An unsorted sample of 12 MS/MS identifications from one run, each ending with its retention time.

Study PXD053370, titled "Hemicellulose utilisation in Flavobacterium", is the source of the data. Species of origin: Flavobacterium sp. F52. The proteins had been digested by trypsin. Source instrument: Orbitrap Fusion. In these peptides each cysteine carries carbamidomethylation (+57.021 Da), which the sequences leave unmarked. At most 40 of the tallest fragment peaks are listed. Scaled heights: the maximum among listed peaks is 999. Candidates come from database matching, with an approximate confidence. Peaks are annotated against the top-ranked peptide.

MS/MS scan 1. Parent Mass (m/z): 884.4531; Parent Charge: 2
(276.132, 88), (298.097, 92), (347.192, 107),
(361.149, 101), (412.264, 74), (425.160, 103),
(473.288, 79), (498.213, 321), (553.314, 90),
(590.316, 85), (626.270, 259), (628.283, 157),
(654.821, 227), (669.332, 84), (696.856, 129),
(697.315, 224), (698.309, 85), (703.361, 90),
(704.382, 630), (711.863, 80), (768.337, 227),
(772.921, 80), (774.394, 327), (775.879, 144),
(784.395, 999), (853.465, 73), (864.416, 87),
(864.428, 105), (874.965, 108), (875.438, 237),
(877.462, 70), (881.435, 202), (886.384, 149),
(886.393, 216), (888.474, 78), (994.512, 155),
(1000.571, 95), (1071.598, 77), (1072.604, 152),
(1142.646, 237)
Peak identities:
784.40 y14++
704.38 y13++
774.39 y7+
498.21 b4+
626.27 b5+
875.44 p-H2O++
1142.65 y11+
654.82 b12++
768.34 b7+
697.32 b6+
881.44 b8+
994.51 b9+
775.88 b14++
347.19 y3+
361.15 b3+
1000.57 y9+
298.10 internal-CH
703.36 y6+
864.42 b8-NH3+
1071.60 y10+
Best hit: TVCHQAALLANEIEAK
Posterior probability: 99%
RT (min): 29.0

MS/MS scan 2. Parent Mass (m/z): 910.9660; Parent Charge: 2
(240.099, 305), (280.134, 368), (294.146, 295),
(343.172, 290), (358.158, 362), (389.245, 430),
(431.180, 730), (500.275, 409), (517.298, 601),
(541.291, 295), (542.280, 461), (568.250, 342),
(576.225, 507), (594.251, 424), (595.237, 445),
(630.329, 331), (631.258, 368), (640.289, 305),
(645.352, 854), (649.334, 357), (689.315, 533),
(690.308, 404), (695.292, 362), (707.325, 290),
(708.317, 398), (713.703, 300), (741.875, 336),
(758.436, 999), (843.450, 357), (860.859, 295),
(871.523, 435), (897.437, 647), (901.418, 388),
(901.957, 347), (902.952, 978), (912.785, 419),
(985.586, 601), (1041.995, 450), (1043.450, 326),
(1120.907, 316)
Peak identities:
758.44 y6+
645.35 y5+
431.18 b4+
517.30 y4+
985.59 y8+
689.32 b6-H2O+
576.23 b5-H2O+
871.52 y7+
389.25 y3+
594.25 b5+
500.28 y4-NH3+
901.96 p-H2O++
707.33 b6+
Best hit: TVDDYLENILQQLEK
Posterior probability: 99%
RT (min): 46.6

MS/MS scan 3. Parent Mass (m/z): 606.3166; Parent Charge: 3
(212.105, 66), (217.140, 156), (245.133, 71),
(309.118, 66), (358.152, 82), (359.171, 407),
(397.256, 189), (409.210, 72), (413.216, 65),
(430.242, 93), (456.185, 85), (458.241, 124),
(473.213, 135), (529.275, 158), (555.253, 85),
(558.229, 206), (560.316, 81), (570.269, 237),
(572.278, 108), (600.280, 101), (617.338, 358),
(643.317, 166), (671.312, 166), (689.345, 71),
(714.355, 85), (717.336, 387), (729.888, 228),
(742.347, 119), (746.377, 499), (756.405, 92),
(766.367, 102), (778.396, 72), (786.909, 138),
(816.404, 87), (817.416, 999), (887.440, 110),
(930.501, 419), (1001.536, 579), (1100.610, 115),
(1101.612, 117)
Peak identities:
817.42 y7+
1001.54 y9+
746.38 y6+
930.50 y8+
359.17 b3+
717.34 b6+
617.34 y5+
570.27 b5+
729.89 y13++
397.26 y3+
529.28 internal-PNFVA
786.91 y14++
473.21 internal-NPNF
458.24 internal-PNFV
1101.61 y10+ iso1
1100.61 y10+
887.44 b8+
816.40 b7+
358.15 internal-GYH
560.32 y4+
778.40 y14-NH3++
409.21 y7++
689.35 a6+
245.13 b2+
Best hit: MINPNFVAIAEGYHIK
Posterior probability: 99%
RT (min): 40.2

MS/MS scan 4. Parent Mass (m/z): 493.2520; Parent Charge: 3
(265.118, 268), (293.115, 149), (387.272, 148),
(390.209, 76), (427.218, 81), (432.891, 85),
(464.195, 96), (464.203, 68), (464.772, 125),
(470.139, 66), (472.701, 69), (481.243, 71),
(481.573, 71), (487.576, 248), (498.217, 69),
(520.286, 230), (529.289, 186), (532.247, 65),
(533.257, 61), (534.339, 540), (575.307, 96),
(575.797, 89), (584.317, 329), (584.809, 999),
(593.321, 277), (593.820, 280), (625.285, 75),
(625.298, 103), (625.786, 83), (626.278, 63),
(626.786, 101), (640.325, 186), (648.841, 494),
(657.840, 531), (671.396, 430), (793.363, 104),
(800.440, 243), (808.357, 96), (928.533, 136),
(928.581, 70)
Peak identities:
584.81 y9-NH3++
534.34 y4+
657.84 y10++
648.84 y10-H2O++
671.40 y5+
584.32 y9-H2O++
593.82 y9++ iso1
593.32 y9++
265.12 a2+
487.58 p-NH3+++
800.44 y6+
520.29 y8-H2O++
529.29 y8++
293.12 b2+
387.27 y3+
928.53 y7+
464.77 y7++
464.20 b7-NH3++
472.70 b7++
Best hit: YEQEKEHFVIR
Posterior probability: 99%
RT (min): 16.6

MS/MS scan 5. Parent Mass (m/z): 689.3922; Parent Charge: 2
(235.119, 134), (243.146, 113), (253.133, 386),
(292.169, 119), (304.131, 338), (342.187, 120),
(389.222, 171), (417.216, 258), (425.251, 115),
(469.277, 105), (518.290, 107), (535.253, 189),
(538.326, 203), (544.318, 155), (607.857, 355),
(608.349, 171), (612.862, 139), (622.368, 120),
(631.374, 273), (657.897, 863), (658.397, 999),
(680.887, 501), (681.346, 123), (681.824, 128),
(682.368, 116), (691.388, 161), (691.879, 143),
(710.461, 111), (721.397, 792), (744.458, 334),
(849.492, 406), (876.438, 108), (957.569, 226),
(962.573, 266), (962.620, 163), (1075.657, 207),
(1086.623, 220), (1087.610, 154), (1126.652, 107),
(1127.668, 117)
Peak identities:
680.89 p-NH3++
607.86 y10++
744.46 y6+
631.37 y5+
957.57 y8+
1086.62 y9+
535.25 b4+
292.17 b2+
876.44 b7+
Best hit: YKENVIELNKK
Posterior probability: 90%
RT (min): 15.6

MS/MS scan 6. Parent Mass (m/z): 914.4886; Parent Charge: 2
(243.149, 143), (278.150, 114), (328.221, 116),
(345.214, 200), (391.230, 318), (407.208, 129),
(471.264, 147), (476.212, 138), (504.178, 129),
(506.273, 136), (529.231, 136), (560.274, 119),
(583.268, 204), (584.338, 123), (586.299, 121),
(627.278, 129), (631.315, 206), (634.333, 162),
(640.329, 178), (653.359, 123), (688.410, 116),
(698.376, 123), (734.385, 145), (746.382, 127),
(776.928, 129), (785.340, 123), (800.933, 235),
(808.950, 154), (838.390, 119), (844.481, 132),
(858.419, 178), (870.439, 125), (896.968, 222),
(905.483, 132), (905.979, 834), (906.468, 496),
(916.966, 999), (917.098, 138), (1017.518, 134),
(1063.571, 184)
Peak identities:
905.98 p-NH3++
391.23 y3+
800.93 y13++
471.26 b4+
506.27 y4+
1017.52 y8+
905.48 p-H2O++
870.44 y7+
653.36 b11-NH3++
698.38 b6+
278.15 y2+
Best hit: LNKDNLLFHNIDLMK
Posterior probability: 99%
RT (min): 35.7

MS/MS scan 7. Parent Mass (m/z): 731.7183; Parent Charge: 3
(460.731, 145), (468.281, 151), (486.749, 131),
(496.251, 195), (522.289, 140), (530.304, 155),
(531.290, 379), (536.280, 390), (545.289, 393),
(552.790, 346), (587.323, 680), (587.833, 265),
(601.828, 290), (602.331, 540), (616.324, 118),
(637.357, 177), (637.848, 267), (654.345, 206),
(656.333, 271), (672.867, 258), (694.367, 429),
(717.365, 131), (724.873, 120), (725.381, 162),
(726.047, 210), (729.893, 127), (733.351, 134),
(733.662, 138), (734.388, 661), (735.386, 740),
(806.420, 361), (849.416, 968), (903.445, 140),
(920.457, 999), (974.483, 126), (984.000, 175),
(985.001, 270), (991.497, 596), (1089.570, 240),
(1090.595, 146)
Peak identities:
920.46 y8+
849.42 y7+
735.39 b6+
587.32 y5+
734.39 y6+
991.50 y9+
602.33 y11++
694.37 y13++
545.29 b10++
536.28 b10-H2O++
806.42 b7+
552.79 y10++
601.83 b11++
672.87 b13++
1089.57 b10+
726.05 p-NH3+++
496.25 y9++
637.36 b12++
530.30 y4+
468.28 internal-PSVLA
460.73 y8++
903.45 y8-NH3+
486.75 b9-H2O++
717.37 b6-H2O+
729.89 y14++
974.48 y9-NH3+
Best hit: MKNTFIAPSVLAADFGNLQR
Posterior probability: 99%
RT (min): 41.4

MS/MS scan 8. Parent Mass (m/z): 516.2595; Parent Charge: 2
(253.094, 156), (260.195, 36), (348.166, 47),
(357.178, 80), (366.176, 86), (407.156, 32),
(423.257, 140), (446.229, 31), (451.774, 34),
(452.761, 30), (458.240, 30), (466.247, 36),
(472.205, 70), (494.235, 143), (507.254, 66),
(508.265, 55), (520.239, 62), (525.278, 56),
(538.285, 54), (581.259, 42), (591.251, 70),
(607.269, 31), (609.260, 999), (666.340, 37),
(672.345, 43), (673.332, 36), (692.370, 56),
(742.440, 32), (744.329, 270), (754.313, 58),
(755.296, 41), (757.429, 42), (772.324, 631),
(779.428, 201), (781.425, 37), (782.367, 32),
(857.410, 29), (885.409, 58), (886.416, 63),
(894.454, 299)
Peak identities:
609.26 b5+
772.32 b6+
744.33 a6+
494.24 b4+
423.26 y3+
591.25 b5-H2O+
507.25 p-H2O++
886.42 b7+ iso1
885.41 b7+
754.31 b6-H2O+
538.29 y4+
755.30 b6-NH3+
260.20 y2+
857.41 a7+
Best hit: (ac)-NHISDYLK
Posterior probability: 95%
RT (min): 29.2

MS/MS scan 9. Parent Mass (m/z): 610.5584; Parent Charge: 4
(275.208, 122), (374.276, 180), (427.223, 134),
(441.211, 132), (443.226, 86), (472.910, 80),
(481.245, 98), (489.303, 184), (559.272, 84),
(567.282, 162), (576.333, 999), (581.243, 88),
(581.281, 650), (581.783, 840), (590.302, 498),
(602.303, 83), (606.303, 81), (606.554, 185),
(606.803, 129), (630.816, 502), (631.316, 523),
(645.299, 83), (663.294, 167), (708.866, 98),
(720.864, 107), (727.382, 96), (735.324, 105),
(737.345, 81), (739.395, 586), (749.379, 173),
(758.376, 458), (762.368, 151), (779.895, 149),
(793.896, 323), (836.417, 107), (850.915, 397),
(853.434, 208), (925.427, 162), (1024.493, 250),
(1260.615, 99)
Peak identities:
576.33 y5+
581.78 y11-NH3++
581.28 b9++
739.40 y6+
631.32 y12-NH3++
630.82 b10++
590.30 y11++
758.38 b13++
850.92 b15++
793.90 b14++
1024.49 b8+
853.43 y7+
606.55 p-NH3++++ iso1
489.30 y4+
374.28 y3+
749.38 b13-H2O++
663.29 b5+
925.43 b7+
762.37 b6+
427.22 y7++
441.21 internal-PTGAN
606.80 p-NH3++++ iso2
275.21 y2+
720.86 b12-H2O++
836.42 y7-NH3+
1260.62 b10+
606.30 p-NH3++++
Best hit: FEEKEVYVHVPTGANYSDVKK
Posterior probability: 99%
RT (min): 24.5

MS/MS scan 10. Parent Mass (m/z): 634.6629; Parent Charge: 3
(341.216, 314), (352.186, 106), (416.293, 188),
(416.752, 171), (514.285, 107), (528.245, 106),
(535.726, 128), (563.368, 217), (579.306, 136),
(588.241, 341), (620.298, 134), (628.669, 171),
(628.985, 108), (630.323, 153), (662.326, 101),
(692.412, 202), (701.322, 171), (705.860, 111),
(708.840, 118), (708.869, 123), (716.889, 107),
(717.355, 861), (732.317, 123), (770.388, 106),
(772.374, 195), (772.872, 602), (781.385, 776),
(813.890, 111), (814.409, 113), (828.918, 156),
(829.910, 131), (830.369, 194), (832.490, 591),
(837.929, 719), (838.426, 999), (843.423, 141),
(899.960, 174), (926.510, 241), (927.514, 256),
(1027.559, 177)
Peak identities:
838.43 y13++ iso1
717.36 y11++
781.39 y12++
837.93 y13++
772.87 y12-NH3++
341.22 b3+
927.51 y7+ iso1
926.51 y7+
563.37 y4+
692.41 y5+
772.37 y12-H2O++
416.29 y3+
1027.56 y8+
628.67 p-H2O+++
828.92 y13-H2O++
708.84 y11-NH3++
628.99 p-NH3+++
514.29 y8++
Best hit: NLLQYNETSFEFLKR
Posterior probability: 99%
RT (min): 39.5

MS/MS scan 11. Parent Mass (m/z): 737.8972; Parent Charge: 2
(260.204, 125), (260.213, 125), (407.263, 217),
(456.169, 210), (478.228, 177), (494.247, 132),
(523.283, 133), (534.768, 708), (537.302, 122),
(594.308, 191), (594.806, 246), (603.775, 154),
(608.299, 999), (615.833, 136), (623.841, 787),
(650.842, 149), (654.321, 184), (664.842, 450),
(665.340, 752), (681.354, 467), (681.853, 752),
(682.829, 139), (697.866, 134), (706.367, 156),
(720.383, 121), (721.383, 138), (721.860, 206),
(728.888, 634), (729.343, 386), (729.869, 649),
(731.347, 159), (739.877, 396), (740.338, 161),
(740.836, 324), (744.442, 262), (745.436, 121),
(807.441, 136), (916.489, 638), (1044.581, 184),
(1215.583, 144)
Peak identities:
608.30 b11++
623.84 y11++
681.85 y12++ iso1
534.77 b10++
916.49 y8+
728.89 p-H2O++
681.35 y12++
664.84 b12++
744.44 y6+
407.26 y3+
1044.58 y9+
478.23 b9++
731.35 b7+
1215.58 b11+
Best hit: IDTTKGDSHIFIK
Posterior probability: 99%
RT (min): 18.8

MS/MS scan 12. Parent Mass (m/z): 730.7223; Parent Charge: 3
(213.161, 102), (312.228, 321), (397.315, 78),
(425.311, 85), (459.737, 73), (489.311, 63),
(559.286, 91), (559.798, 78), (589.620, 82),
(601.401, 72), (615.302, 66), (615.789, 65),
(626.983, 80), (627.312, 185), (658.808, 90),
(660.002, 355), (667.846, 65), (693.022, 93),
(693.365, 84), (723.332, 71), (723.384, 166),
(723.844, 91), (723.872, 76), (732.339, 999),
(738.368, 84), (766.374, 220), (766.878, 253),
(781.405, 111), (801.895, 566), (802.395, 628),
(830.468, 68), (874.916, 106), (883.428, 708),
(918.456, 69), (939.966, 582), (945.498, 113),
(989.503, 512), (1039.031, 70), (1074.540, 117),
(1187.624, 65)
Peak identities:
883.43 y16++
802.40 y15++ iso1
939.97 y17++
801.90 y15++
989.50 y18++
660.00 y18+++
312.23 b3+
766.88 y14++ iso1
766.37 y14++
781.41 y7+
874.92 y16-NH3++
213.16 b2+
693.02 y19+++
559.29 y10++
425.31 b4+
626.98 y17+++
397.32 a4+
459.74 y8++
1039.03 y19++
918.46 y8+
830.47 b8+
Best hit: LVVLYAGNKDAQHSYIEAAK
Posterior probability: 99%
RT (min): 26.2